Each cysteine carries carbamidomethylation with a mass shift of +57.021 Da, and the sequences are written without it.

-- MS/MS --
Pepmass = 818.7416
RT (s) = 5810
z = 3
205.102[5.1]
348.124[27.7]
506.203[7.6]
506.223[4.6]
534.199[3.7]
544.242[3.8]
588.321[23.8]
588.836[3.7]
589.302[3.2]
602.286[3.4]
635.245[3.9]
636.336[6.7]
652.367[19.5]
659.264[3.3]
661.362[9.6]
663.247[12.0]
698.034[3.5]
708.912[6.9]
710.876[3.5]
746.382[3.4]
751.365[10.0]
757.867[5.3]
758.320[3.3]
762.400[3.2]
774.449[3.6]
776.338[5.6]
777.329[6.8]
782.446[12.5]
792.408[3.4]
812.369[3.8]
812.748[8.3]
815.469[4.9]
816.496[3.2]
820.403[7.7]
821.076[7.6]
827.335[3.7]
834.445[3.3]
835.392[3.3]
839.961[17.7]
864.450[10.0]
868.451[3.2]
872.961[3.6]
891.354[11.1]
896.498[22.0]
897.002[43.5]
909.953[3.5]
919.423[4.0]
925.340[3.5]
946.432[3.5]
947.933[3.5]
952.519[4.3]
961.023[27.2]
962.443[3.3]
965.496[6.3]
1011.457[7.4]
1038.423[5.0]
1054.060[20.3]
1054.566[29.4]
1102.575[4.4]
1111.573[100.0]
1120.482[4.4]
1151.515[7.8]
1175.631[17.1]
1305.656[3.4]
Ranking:
#1 TMDWELDFLKPLTIDVDFQK (0.90)
Modifications: none
Theoretical neutral mass: 2453.2188 Da
Matched intensity: 76%
Stretches of unproven order: T1-M2, P11-L12, V16-K20
What each peak is:
a2 205.102
b3 348.124
b4 534.199
internal DWEL 544.242
y10²⁺ 588.321
y5 636.336
y11²⁺ 652.367
b5 663.247
y12²⁺ 708.912
y6 751.365
b6-H2O 758.320
b6 776.338
y13²⁺ 782.446
precursor-H2O³⁺ 812.748
y14²⁺ 839.961
y7 864.450
b7 891.354
y15²⁺ 896.498
y15²⁺+i 897.002
b15²⁺ 909.953
y16-NH3²⁺ 952.519
y16²⁺ 961.023
y8 965.496
b8 1038.423
y17²⁺ 1054.060
y17²⁺+i 1054.566
y18-H2O²⁺ 1102.575
y18²⁺ 1111.573
b9 1151.515
y10 1175.631

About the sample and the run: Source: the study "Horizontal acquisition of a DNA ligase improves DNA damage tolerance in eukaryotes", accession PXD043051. Source species: Adineta vaga. Experimental condition: material: whole animal soluble protein extract. The proteins were cleaved with trypsin. Mass spectrometer used: timsTOF Pro.